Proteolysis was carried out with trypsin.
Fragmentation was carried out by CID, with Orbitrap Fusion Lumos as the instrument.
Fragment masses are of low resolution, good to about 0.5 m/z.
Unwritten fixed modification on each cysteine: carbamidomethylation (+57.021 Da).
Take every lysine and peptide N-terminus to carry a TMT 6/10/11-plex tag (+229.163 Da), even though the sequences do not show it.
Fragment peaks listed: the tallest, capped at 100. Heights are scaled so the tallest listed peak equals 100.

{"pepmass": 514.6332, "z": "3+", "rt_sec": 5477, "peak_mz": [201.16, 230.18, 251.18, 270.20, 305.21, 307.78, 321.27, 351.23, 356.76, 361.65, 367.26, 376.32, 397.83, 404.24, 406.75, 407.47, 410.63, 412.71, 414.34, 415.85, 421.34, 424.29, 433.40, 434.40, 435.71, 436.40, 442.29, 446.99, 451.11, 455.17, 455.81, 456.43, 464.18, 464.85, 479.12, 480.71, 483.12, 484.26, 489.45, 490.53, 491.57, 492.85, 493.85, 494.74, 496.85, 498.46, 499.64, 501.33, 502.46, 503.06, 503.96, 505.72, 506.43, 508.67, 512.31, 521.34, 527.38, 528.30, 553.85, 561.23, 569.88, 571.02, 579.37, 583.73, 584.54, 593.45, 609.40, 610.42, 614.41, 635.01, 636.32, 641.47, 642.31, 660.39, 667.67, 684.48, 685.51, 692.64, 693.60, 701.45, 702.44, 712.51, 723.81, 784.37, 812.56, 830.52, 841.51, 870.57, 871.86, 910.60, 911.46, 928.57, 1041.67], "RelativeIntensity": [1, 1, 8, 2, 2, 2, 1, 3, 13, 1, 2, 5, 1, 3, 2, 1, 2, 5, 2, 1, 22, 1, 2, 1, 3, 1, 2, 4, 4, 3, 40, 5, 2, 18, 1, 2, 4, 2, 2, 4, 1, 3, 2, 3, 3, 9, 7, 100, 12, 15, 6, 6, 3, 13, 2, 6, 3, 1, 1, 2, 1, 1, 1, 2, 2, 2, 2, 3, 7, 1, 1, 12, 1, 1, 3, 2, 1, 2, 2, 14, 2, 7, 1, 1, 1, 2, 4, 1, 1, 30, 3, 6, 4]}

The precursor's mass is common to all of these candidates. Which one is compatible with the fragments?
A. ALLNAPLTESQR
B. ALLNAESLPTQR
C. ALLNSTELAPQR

(B)
Matches among the b and y ions: 9 for A, 18 for B and 8 for C.

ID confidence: almost certain
Peak assignments: 251.18 y4^2 | 307.78 y5^2 | 351.23 y6^2 | 356.76 b5^2 | 404.24 y3 | 421.34 b6^2 | 455.81 b7-H2O^2 | 464.85 b7^2 | 501.33 y4 | 502.46 y4 isotope | 521.34 b8^2 | 527.38 b3 | 528.30 b3 isotope | 614.41 y5 | 641.47 b4 | 642.31 b4 isotope | 701.45 y6 | 702.44 y6 isotope | 712.51 b5 | 830.52 y7 | 841.51 b6 | 910.60 b7-H2O | 911.46 b7-H2O isotope | 928.57 b7 | 1041.67 b8